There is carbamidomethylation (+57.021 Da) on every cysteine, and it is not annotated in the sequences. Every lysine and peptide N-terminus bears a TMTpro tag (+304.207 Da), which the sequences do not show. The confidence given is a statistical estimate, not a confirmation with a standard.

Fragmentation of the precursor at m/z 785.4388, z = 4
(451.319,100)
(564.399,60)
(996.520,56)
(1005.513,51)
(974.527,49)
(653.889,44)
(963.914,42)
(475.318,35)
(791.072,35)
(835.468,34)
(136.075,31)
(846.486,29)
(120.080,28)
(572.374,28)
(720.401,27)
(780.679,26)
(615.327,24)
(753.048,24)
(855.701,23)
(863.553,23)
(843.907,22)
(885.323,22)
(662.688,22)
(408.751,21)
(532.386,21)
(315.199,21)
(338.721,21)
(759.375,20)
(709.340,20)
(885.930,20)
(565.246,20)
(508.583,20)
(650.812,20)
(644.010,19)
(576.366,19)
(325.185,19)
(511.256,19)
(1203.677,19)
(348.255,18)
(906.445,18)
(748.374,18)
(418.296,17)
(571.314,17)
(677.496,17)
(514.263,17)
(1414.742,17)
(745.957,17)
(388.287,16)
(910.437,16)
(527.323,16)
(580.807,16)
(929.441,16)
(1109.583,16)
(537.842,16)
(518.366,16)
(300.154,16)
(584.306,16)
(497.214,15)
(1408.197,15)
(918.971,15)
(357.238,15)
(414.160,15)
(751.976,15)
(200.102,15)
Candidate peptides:
#1 VATAQDDVTGDGTTSNVLIIGELLK [90%]
Matched intensity: 20%
Backbone bonds with an ion: 7 of 24
Precursor neutral mass: 3137.726 Da
Interpreted peaks: int. IGE at 300.154 | y1+ at 451.319 | b2+ at 475.318 | y2+ at 564.399 | b3+ at 576.366 | y11++ at 751.976 | y5+ at 863.553 | b7+ at 1005.513

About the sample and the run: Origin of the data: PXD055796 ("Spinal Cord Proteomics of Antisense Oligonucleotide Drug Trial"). The sample originates from Homo sapiens. The sample: run type: fraction series; material: spinal cord tissue; extract: high-pH reversed-phase peptide fraction; fraction: 87. The proteins were cleaved with trypsin. The spectra come from Orbitrap Astral, and fragmentation was by HCD.